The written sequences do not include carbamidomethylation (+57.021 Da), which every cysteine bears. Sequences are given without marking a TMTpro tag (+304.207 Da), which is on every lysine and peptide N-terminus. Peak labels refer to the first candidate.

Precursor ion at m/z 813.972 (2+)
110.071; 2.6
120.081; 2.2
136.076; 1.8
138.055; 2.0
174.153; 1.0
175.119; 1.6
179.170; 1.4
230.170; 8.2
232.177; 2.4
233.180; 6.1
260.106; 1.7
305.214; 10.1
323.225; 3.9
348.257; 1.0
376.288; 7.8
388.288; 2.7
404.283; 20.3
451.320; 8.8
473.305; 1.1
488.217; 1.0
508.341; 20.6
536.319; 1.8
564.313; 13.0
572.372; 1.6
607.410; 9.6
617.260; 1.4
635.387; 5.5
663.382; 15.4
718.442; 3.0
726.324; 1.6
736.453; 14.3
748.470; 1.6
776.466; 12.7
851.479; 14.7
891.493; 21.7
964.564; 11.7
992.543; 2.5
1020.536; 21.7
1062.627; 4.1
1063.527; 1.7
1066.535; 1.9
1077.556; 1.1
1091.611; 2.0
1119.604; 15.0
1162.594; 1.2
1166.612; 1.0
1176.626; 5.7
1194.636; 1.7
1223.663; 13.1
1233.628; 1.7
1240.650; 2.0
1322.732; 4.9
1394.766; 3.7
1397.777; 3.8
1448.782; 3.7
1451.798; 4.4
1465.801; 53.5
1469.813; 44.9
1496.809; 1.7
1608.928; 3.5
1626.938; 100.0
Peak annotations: {"y1 +K": 451.320, "y2 +G": 508.341, "y3 +V": 607.410, "y4 +E": 736.453, "y5 +D": 851.479, "y6 +I": 964.564, "y8 +CV": 1223.663, "b1 +V": 404.283, "b2 +C": 564.313, "b3 +V": 663.382, "b4 +I": 776.466, "b5 +D": 891.493, "b6 +E": 1020.536, "b7 +V": 1119.604, "b8 +G": 1176.626, "y4-H2O": 718.442, "a1": 376.288, "a2": 536.319, "a3": 635.387, "a4": 748.470, "a6": 992.543, "a7": 1091.611, "precursor": 1626.938, "int(CV)": 260.106, "int(CVID)": 488.217, "intact tag": 305.214}
Peptide call: VCVIDEVGK (99%)
Chemical formula: C59[13C]14H125N13[15N]4O21S
Theoretical neutral mass: 1625.9308 Da
Matched intensity: 66%
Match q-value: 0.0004
From protein: Nucleoside-triphosphatase, cancer-related (Ntpcr, A0A8I6GIM3)
Observed mass: 1625.929 Da

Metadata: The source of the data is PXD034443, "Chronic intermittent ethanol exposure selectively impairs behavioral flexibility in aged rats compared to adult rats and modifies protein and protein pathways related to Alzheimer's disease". Organism(s): Rattus norvegicus. Digest: trypsin. The spectra were recorded on Q Exactive HF.